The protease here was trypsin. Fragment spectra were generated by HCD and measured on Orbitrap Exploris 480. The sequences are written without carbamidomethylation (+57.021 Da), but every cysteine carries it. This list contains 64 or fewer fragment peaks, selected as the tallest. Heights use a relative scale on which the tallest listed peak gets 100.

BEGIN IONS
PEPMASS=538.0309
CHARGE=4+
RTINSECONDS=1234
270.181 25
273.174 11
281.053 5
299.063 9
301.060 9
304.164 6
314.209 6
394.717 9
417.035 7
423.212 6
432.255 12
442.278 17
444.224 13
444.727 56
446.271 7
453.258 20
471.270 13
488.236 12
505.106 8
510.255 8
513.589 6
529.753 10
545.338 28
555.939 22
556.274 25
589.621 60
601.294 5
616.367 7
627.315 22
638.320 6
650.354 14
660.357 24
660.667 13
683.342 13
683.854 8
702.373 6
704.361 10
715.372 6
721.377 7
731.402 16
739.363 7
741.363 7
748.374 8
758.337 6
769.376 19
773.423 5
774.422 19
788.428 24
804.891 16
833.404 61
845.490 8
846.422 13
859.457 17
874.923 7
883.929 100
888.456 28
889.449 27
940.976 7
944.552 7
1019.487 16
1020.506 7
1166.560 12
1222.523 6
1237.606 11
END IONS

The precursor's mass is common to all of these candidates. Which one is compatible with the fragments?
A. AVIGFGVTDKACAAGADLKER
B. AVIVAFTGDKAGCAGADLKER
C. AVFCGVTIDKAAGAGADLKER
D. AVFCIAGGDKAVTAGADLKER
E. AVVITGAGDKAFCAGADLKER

E. For the b and y ions, the match counts are 9 for A, 14 for B, 9 for C, 11 for D and 22 for E.

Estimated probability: 99%
Peak labels:
* 270.181 = b3
* 273.174 = y4²⁺
* 304.164 = y2
* 314.209 = int VIT
* 394.717 = y7²⁺
* 432.255 = y3
* 510.255 = y9²⁺
* 545.338 = y4
* 555.939 = y16³⁺
* 556.274 = y16³⁺+i
* 589.621 = y17³⁺
* 627.315 = y18³⁺
* 660.357 = y5
* 683.342 = y12²⁺
* 731.402 = y6
* 769.376 = y14²⁺
* 788.428 = y7
* 804.891 = y15²⁺
* 833.404 = y16²⁺
* 859.457 = y8
* 874.923 = y17-H2O²⁺
* 883.929 = y17²⁺
* 1019.487 = y9
* 1166.560 = y10
* 1237.606 = y11